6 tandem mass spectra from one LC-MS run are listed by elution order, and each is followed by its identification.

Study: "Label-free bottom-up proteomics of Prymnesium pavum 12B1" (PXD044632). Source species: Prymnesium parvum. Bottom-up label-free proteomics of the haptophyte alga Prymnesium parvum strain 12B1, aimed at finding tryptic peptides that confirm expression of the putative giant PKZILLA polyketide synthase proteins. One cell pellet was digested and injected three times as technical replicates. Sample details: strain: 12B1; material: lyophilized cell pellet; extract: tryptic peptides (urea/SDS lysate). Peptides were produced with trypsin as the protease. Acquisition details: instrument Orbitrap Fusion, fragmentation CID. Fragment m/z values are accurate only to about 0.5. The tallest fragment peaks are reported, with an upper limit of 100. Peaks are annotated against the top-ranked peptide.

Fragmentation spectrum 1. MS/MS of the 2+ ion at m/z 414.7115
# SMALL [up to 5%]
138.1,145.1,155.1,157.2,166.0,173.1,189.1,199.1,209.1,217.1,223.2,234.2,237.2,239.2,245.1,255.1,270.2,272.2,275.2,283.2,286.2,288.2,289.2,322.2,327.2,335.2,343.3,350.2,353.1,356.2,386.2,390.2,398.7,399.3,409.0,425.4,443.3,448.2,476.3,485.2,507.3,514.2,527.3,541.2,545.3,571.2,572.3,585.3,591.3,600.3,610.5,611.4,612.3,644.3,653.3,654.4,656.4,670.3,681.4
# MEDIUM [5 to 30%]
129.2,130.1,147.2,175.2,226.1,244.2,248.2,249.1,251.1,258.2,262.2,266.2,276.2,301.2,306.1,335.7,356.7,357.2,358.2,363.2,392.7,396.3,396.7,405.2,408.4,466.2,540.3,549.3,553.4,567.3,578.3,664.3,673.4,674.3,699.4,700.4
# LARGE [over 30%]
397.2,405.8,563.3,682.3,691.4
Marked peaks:
405.8,p-H2O 2+
563.3,y5
691.4,y6
682.3,b6
266.2,b2
244.2,y2-H2O
249.1,b2-NH3
147.2,y1
129.2,y1-H2O
262.2,y2
673.4,y6-H2O
248.2,b2-H2O
664.3,b6-H2O
567.3,b5
363.2,y3
466.2,b4
448.2,b4-H2O
545.3,y5-H2O
335.2,b3-H2O
476.3,y4
Possible peptides:
#1 HQSLTDK - high, 99%
Mods: none; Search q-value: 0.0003; Neutral mass: 827.408 Da

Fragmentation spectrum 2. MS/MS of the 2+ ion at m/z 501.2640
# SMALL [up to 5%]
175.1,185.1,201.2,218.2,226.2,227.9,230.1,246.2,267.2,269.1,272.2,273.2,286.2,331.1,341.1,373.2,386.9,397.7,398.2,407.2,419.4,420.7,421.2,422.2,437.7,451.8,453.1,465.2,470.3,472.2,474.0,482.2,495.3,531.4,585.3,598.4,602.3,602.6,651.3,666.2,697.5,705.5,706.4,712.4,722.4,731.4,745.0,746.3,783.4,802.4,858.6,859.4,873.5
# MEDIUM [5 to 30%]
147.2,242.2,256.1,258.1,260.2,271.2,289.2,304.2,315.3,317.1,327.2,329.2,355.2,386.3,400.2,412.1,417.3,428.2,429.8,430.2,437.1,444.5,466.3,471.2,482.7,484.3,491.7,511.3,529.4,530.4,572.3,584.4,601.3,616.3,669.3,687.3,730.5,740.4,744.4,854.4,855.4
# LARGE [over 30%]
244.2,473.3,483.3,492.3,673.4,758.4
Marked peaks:
492.3,p-H2O 2+
244.2,y2
473.3,y5
758.4,b9
673.4,y7
572.3,y6
315.3,y3
430.2,b5
744.4,y8
386.3,y4
329.2,b4
529.4,b6
740.4,b9-H2O
511.3,b6-H2O
258.1,b3
687.3,b8
147.2,y1
616.3,b7
873.5,y9
598.4,b7-H2O
230.1,a3
Possible peptides:
#1 GAEATVSAAPK - high, 99%
Mods: none; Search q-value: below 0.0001; Neutral mass: 1000.513 Da

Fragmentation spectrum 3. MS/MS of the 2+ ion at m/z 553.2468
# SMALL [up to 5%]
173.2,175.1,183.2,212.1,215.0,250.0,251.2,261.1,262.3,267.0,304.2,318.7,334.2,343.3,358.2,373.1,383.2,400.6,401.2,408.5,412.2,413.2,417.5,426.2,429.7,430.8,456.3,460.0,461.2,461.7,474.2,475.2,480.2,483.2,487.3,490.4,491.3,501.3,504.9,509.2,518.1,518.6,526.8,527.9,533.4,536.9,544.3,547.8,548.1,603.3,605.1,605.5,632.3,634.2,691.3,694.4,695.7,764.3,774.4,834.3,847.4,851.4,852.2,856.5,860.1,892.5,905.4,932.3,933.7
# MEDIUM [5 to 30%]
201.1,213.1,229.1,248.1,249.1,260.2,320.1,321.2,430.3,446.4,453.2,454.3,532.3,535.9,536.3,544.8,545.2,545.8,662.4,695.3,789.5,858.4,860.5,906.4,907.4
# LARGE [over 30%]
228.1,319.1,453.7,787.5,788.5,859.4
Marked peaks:
787.5,y7
319.1,b3
248.1,b2
545.2,p-NH3 2+
858.4,y8
474.2,y4
603.3,y5
304.2,y2
632.3,b6
456.3,y4-H2O
175.1,y1
Possible peptides:
#1 SC[+57.0215]APSEGIER - fairly high, 90%
Mods: carbamidomethylation on C2; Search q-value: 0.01; Neutral mass: 1104.479 Da

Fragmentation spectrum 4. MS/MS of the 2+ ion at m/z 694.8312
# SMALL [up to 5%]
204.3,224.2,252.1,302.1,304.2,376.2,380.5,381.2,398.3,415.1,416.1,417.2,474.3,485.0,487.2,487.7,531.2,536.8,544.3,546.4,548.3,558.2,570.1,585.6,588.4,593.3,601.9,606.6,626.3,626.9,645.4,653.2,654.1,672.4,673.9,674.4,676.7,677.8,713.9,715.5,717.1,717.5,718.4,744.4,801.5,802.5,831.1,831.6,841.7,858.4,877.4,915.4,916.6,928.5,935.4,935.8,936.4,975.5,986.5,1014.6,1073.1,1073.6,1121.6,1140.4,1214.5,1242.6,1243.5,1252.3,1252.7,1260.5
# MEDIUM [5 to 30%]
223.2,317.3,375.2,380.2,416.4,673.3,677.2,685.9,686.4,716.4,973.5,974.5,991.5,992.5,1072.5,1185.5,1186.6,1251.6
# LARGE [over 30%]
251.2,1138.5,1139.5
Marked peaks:
1138.5,y10
1139.5,y10 isotope
251.2,b2
223.2,a2
973.5,b8 or y9-H2O
991.5,y9
685.9,p-H2O 2+
673.3,b5
416.4,y4 or y8 2+
716.4,y7
1185.5,b10
1072.5,b9
380.2,b3-H2O
1251.6,y11
1186.6,b10 isotope
317.3,y3
992.5,y9 isotope
1242.6,b11
831.6,y8
558.2,b4
626.3,y11 2+
204.3,y2
531.2,y5
1243.5,b11 isotope
Possible peptides:
#1 HIFC[+57.0215]DANDVLGK - high, 99%
Mods: carbamidomethylation on C4; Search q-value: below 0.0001; Neutral mass: 1387.648 Da

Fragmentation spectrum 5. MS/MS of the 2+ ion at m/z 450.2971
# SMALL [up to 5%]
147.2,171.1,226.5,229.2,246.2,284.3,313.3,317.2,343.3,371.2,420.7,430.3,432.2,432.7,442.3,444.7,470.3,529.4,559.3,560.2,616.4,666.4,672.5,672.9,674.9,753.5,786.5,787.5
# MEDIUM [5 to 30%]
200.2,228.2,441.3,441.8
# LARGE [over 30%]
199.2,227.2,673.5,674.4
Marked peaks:
673.5,y7
199.2,a2
674.4,y7 isotope
227.2,b2
441.3,p-H2O 2+
786.5,y8
430.3,y4
616.4,y6
317.2,y3
147.2,y1
470.3,b5
Possible peptides:
#1 LLGSVIAVK - high, 99%
Mods: none; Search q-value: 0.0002; Neutral mass: 898.580 Da

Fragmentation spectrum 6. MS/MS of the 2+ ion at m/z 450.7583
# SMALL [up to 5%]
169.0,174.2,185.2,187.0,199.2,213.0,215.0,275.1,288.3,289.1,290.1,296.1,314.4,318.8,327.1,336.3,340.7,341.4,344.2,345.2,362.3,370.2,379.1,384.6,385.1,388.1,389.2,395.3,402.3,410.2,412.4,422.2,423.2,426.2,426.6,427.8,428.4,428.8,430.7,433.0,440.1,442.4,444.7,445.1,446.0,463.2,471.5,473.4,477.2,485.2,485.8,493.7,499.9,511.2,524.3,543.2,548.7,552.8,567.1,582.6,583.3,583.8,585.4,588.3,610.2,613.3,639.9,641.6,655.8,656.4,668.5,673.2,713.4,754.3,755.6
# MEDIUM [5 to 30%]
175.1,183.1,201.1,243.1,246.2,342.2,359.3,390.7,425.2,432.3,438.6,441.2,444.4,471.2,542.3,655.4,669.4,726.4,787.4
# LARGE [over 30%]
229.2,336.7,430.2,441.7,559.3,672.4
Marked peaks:
672.4,y6
559.3,y5
229.2,b2
430.2,y4
441.7,p-H2O 2+
336.7,y6 2+
342.2,b3
359.3,y3
246.2,y2
201.1,a2
787.4,y7
471.2,b4
542.3,b5
655.4,b6
175.1,y1
726.4,b7
524.3,b5-H2O
543.2,b5 isotope
Possible peptides:
#1 LDIEALAR - high, 99%
Mods: none; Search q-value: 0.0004; Neutral mass: 899.502 Da